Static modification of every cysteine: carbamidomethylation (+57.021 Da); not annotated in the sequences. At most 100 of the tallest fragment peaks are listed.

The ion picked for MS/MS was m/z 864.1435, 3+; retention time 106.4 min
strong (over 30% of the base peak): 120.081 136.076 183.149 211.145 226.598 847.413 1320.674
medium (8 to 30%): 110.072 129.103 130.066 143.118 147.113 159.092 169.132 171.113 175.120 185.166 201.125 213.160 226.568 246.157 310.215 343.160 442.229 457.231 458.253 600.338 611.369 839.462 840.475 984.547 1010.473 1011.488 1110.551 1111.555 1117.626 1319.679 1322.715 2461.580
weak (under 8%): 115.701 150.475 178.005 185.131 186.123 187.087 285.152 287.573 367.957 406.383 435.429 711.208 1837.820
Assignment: LVEDIVGTLAFLPLVYPYEPWR (prob. 0.90)
Modifications: none; Calculated mass: 2589.3883 Da; Precursor error: +7.9 ppm; Explained intensity: 43%; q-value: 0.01; Neutral mass: 2589.409 Da
Peaks accounted for: y1 +R 175.120; y3 +PW 458.253; y6 +PYE 847.413; y7 +Y 1010.473; y10 +PLV 1319.679; b2 +LV 213.160; b4 +ED 457.231; a2 185.166; PLV internal 310.215; imm. F 120.081; imm. Y 136.076; imm. W 159.092; y10 isotope 1320.674

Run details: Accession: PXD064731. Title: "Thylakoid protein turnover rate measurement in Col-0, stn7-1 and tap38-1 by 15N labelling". Taxonomy: Arabidopsis thaliana. Experimental condition: strain: Col-0; genotype: wild type; treatment: 15N metabolic labelling. For digestion, trypsin was used. These are HCD spectra acquired on Orbitrap Exploris 240.